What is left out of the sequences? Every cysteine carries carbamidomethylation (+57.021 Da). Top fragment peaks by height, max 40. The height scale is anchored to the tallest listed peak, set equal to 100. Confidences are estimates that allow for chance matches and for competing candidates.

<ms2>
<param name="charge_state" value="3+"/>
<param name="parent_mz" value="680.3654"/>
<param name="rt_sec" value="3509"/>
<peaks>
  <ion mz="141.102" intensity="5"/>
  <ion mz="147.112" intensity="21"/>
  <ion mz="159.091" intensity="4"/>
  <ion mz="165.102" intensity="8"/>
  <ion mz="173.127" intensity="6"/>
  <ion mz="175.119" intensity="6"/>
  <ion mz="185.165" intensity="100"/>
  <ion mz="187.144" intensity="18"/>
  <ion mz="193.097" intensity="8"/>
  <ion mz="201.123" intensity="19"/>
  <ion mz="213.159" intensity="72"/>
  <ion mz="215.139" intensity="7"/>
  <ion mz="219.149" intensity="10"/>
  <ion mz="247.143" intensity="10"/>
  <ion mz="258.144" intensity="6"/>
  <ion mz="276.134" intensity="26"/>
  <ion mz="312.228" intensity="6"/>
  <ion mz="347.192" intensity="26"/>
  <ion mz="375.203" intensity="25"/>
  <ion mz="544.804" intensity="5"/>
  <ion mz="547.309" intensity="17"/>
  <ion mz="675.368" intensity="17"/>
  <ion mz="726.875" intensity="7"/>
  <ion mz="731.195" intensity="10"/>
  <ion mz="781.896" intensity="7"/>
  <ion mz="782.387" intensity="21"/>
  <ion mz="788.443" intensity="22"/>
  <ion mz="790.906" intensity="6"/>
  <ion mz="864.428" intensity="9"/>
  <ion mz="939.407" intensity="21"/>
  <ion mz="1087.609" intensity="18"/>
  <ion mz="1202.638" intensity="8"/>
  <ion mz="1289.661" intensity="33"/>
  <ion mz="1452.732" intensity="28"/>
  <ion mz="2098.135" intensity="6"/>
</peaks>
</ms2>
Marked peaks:
| m/z | ion |
|---|---|
| 147.112 | y1 +K |
| 347.192 | y3 +AE |
| 547.309 | y5 +TV |
| 675.368 | y6 +Q |
| 788.443 | y7 +L |
| 1087.609 | y9 +GK[GG] |
| 1202.638 | y10 +D |
| 1289.661 | y11 +S |
| 1452.732 | y12 +Y |
| 726.875 | y12 2+ |
| 790.906 | y13 2+ +Q |
| 864.428 | y14 2+ +F |
| 213.159 | b2 +IV |
| 312.228 | b3 +V |
| 258.144 | y2-H2O |
| 781.896 | y13-H2O 2+ |
| 782.387 | y13-NH3 2+ |
| 185.165 | a2 |
| 173.127 | internal TV-CO |
| 201.123 | internal TV |
| 219.149 | internal VF-CO |
| 247.143 | internal VF |
| 276.134 | internal FQ |
| 375.203 | internal VFQ |
First choice: IVVFQYSDGK[GG]LQTVAEK
Reliability: firm
Could also be: none found
Modified residues: a diglycine remnant of ubiquitin on K10 | Theoretical neutral mass: 2038.0735 Da | Explained intensity: 84% | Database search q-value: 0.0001 | Source protein: DNA damage-binding protein 1 (Ddb1, Q3U1J4) | Protein positions: 848-864

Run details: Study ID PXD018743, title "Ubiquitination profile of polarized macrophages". Biological source: Mus musculus. The sample: material: macrophages; treatment: vehicle (PBS); extract: K-ε-GG ubiquitin remnant peptide enrichment. Proteolysis was carried out with trypsin. Instrument and fragmentation method: Q Exactive, HCD.